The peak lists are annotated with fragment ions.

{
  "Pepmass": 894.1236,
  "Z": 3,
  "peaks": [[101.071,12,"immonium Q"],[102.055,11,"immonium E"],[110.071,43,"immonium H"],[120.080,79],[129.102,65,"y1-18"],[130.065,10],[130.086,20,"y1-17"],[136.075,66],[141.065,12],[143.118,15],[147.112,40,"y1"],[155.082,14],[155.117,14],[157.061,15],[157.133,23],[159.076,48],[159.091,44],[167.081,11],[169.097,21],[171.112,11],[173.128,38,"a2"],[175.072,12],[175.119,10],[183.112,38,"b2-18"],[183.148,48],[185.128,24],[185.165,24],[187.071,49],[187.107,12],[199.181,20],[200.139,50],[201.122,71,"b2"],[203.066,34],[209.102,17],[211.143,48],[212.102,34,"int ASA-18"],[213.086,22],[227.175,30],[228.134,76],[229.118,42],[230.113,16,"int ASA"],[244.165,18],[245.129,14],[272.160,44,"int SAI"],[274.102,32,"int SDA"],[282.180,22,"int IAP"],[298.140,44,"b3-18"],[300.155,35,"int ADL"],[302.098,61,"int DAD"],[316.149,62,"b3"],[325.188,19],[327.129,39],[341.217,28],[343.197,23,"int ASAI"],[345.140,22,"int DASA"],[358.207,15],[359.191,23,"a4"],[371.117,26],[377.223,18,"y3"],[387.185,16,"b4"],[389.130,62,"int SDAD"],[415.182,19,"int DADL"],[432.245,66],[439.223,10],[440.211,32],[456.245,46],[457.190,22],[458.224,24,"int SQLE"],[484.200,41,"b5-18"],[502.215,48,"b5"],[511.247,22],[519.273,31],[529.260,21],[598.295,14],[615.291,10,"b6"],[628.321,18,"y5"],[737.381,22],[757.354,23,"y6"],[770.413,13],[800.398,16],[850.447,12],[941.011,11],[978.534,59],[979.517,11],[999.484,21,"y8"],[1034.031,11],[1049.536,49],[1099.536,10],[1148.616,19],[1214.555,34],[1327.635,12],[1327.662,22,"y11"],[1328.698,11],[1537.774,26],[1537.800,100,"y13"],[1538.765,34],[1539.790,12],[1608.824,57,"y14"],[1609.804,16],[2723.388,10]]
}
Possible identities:
1) LSDADLDASAIAPILSQLEEHNMVK - 99%
Mods: none; Chemical formula: C115H190N30O41S; Theoretical neutral mass: 2679.3425 Da; Precursor error: +2.4 ppm; Share of listed intensity explained: 42%; Neutral mass: 2679.349 Da; Order taken from the database: L1-S2, D7-I11, P13-I14, L15-Q17, L18-E19, H21-N22, M23-V24

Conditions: The proteins had been digested by trypsin. The instrument in this experiment was Q Exactive. The peak lists were processed by MaxQuant, which moves fragments of known charge to their 1+ m/z.